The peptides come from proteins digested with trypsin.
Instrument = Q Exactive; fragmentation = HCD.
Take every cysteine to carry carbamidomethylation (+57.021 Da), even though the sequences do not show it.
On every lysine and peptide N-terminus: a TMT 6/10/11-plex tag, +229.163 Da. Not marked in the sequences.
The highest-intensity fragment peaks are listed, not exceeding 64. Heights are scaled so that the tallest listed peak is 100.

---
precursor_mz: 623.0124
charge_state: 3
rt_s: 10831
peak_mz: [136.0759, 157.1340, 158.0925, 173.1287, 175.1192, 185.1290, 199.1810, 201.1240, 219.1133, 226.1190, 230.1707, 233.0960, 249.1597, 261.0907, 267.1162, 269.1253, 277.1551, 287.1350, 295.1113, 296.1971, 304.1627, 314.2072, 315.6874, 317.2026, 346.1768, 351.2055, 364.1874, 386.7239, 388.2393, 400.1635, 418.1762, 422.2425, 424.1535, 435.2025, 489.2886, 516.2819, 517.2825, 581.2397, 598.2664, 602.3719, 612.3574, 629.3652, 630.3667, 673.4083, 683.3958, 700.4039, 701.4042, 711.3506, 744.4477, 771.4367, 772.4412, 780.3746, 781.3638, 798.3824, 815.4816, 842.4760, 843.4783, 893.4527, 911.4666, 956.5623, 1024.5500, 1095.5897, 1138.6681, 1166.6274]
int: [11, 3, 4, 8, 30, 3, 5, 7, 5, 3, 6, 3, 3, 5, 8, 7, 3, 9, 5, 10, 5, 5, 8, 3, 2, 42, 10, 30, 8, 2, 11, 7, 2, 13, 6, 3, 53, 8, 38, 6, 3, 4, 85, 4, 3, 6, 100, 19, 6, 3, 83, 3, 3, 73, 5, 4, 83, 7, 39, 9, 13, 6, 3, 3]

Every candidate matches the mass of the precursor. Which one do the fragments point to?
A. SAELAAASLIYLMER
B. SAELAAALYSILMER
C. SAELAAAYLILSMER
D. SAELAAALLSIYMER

Candidate D: SAELAAALLSIYMER.

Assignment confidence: 99%
Fragment assignments: 136.0759 [immonium Y]; 157.1340 [int(LA-CO)]; 158.0925 [y1-NH3]; 173.1287 [int(LS-CO)]; 175.1192 [y1]; 185.1290 [int(LA)]; 201.1240 [int(LS)]; 230.1707 [tag ion]; 233.0960 [int(ME-CO)]; 249.1597 [int(IY-CO)]; 261.0907 [int(ME)]; 267.1162 [int(YM-CO)]; 277.1551 [int(IY)]; 287.1350 [y2-NH3]; 295.1113 [int(YM)]; 296.1971 [int(LLS-H2O)]; 304.1627 [y2]; 314.2072 [int(LLS)]; 317.2026 [b1]; 346.1768 [int(SIY-H2O)]; 364.1874 [int(SIY)]; 388.2393 [b2]; 418.1762 [y3-NH3]; 424.1535 [int(YME)]; 435.2025 [y3]; 489.2886 [a3]; 517.2825 [b3]; 581.2397 [y4-NH3]; 598.2664 [y4]; 602.3719 [a4]; 612.3574 [b4-H2O]; 630.3667 [b4]; 673.4083 [a5]; 683.3958 [b5-H2O]; 701.4042 [b5]; 711.3506 [y5]; 744.4477 [a6]; 772.4412 [b6]; 780.3746 [y6-H2O]; 798.3824 [y6]; 815.4816 [a7]; 843.4783 [b7]; 893.4527 [y7-H2O]; 911.4666 [y7]; 956.5623 [b8]; 1024.5500 [y8]; 1095.5897 [y9]; 1138.6681 [b10-H2O]; 1166.6274 [y10]